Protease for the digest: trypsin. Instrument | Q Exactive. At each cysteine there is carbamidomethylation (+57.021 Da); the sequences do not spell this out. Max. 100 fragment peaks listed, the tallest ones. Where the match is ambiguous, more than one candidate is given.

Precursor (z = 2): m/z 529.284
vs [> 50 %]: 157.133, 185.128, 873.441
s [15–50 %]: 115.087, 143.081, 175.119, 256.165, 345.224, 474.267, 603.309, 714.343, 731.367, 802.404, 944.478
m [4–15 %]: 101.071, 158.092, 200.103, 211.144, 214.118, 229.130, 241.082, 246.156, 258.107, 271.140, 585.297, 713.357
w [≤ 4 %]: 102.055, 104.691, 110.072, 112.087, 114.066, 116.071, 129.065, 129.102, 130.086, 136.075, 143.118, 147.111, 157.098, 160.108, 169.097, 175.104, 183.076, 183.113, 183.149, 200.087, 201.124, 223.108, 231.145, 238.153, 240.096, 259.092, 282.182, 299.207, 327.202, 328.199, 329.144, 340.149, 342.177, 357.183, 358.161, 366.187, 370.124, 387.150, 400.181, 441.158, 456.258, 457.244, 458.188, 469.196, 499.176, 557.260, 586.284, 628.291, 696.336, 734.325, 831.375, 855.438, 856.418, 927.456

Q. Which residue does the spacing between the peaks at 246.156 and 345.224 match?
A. Delta = 99.068; match: valine (V) (residue mass 99.068).

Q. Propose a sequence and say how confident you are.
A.
* IAAAQEEVAR | 99%

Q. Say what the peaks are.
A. 175.119: y1, 246.156: y2, 345.224: y3, 474.267: y4, 603.309: y5, 731.367: y6, 366.187: y6(2+), 802.404: y7, 873.441: y8, 944.478: y9, 185.128: b2, 256.165: b3, 327.202: b4, 158.092: y1-NH3, 229.130: y2-NH3, 328.199: y3-NH3, 456.258: y4-H2O, 457.244: y4-NH3, 585.297: y5-H2O, 586.284: y5-NH3, 714.343: y6-NH3, 357.183: y6-H2O(2+), 855.438: y8-H2O, 856.418: y8-NH3, 927.456: y9-NH3, 238.153: b3-H2O, 157.133: a2, 299.207: a4, 115.087: int AA-CO, 143.081: int AA, 200.103: int AQ, 214.118: int AAA, 240.096: int QE-H2O, 241.082: int EE-H2O, 258.107: int QE, 259.092: int EE, 271.140: int AAQ, 329.144: int AQE, 340.149: int EEV-H2O, 342.177: int AAAQ, 358.161: int EEV, 387.150: int QEE, 400.181: int AAQE, 458.188: int AQEE, 101.071: immonium Q, 102.055: immonium E, 112.087: immonium R-NH3

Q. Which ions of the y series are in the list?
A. y1, y2, y3, y4, y5, y6, y7, y8 and y9.

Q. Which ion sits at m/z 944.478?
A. The ion y9 gives the peak at m/z 944.478; it corresponds to the last 9 residues (AAAQEEVAR), charge 1+.

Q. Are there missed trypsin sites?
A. No site was missed.